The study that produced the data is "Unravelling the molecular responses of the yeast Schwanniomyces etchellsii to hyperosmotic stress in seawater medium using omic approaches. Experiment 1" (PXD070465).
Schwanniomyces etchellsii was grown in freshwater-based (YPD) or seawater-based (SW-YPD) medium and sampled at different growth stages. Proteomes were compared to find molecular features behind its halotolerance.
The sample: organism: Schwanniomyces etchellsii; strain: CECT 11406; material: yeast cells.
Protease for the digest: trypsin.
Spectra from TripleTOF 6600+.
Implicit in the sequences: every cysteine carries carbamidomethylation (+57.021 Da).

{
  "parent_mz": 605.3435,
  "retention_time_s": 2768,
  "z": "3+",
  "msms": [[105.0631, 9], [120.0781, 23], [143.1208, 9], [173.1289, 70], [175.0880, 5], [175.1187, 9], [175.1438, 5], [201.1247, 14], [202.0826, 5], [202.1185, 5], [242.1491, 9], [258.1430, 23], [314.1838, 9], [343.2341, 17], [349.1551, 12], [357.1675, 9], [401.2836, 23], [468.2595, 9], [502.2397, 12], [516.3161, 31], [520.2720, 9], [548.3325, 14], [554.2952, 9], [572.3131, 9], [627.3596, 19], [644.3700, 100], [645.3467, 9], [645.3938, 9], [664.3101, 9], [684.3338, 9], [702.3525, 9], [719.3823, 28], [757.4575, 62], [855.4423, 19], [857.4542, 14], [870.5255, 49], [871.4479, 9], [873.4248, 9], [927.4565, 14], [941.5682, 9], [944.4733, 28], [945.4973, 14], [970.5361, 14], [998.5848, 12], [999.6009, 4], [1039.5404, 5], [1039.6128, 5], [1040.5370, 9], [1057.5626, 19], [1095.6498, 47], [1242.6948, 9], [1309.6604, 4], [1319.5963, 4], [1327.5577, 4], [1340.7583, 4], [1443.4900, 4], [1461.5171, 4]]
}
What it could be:
1. SIGISNFPGALIQDLLR | secure
Mass error: -0.6 ppm
Intensity explained: 71%
Bonds covered: 12 of 16
Neutral mass: 1813.009 Da
Order taken from the database: S1-I2, I4-N6
Peak identities: 120.08 [F immonium] | 173.13 [a2] | 175.12 [y1] | 201.12 [b2] | 202.08 [internal-SN] | 242.15 [internal-IQ] | 258.14 [b3] | 401.28 [y3] | 516.32 [y4] | 548.33 [y10++] | 554.30 [b6-H2O] | 572.31 [b6] | 644.37 [y5] | 702.35 [b7-NH3] | 719.38 [b7] | 757.46 [y6] | 855.44 [b9-H2O] | 870.53 [y7] | 927.46 [b10-NH3] | 941.57 [y8] | 944.47 [b10] | 998.58 [y9] | 1039.54 [b11-H2O] | 1040.54 [b11-NH3] | 1057.56 [b11] | 1095.65 [y10]